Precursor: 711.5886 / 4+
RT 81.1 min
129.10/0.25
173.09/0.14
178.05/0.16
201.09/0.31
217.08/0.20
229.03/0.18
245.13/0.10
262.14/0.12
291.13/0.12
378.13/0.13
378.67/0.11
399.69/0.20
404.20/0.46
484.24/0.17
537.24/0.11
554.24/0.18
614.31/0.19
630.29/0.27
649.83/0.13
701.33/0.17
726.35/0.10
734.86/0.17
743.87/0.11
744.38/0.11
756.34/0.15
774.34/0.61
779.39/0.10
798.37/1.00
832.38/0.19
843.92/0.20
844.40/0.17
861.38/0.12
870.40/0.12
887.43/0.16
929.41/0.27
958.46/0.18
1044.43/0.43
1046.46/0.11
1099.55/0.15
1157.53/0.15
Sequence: VDDKDKIEGVGAATSAELDMPFYEDK
Confidence: 0.90
PTMs: none | Calculated mass: 2842.3219 Da | Cleavages seen: 11 of 25 | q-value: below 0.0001 | Source protein: Microtubule-associated protein 2 (MAP2, P11137)
Assigned peaks: y6+ (798.37), y8+ (1044.43), int. AE (201.09), y7+ (929.41), y1-H2O+ (129.10), b17++ (843.92), y6++ (399.69), b12++ (614.31), y4+ (554.24), b15-H2O++ (734.86), y9+ (1157.53), b10+ (1099.55), int. AT (173.09), b13++ (649.83), y2+ (262.14), b15++ (743.87), int. PF (245.13), b16++ (779.39)

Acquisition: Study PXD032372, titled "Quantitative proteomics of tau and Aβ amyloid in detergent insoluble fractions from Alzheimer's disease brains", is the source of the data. The specimen is from Homo sapiens. The proteins had been digested by trypsin. Instrument and fragmentation method: Orbitrap Eclipse, HCD.